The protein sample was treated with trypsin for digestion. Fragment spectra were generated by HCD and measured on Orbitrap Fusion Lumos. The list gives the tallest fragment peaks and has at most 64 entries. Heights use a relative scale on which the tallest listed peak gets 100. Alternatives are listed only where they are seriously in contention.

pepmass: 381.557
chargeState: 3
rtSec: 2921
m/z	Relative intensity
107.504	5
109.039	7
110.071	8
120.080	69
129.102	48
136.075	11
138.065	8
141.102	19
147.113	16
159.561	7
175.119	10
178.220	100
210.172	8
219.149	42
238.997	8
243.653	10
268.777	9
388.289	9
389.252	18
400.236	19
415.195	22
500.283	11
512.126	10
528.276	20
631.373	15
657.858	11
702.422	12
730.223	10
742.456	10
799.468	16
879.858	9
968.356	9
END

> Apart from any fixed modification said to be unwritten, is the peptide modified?
Yes. Present: a diglycine remnant of ubiquitin on K8.

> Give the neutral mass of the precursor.
The neutral mass is 1141.649 Da, from (m/z − 1.00728) × 3.

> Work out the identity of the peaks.
y1 +K (147.11), y2 +K[+114.0429] (389.25), y4 +LE (631.37), y5 +A (702.42), y6 +P (799.47), y6^2+ (400.24), y1-H2O (129.10), y3-H2O (500.28), a2 (219.15), Imm-F (120.08)

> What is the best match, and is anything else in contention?
FVPPALEK[+114.0429]K (99%)

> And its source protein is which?
NAD(P)H-hydrate epimerase (NAXE, Q8NCW5), residues 262 to 270.